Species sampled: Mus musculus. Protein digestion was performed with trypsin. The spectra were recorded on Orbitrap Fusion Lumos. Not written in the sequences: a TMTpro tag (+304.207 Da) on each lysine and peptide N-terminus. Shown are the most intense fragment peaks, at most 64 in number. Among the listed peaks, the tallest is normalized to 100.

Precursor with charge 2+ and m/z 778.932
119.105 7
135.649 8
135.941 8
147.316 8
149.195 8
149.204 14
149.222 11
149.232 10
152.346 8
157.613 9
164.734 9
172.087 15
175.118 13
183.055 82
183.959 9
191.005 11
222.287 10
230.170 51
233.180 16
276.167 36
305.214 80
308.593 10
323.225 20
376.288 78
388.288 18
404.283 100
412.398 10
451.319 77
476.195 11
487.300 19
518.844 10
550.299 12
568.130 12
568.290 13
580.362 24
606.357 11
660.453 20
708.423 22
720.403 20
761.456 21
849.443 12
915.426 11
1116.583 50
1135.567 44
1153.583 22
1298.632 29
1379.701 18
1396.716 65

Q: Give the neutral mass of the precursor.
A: Result 1555.849 Da; calc: (m/z − 1.00728) × 2.

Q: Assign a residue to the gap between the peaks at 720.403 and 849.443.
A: The distance between the peaks is 129.040, which fits the residue mass of glutamate (E), 129.043.

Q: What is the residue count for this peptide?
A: 7 residues in total.

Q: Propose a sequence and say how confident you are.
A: VW(ox)NEQEK (probable, 90%)

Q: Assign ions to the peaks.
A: 305.214 = intact tag, 376.288 = a1, 404.283 = b1, 451.319 = y1, 568.290 = y6-18(2+), 580.362 = y2, 606.357 = b2, 708.423 = y3, 720.403 = b3, 849.443 = b4, 1135.567 = y6-18, 1153.583 = y6

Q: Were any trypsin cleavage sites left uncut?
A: There are none.

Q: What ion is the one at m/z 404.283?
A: m/z 404.283, ion b1, the first residue (V), charge 1+.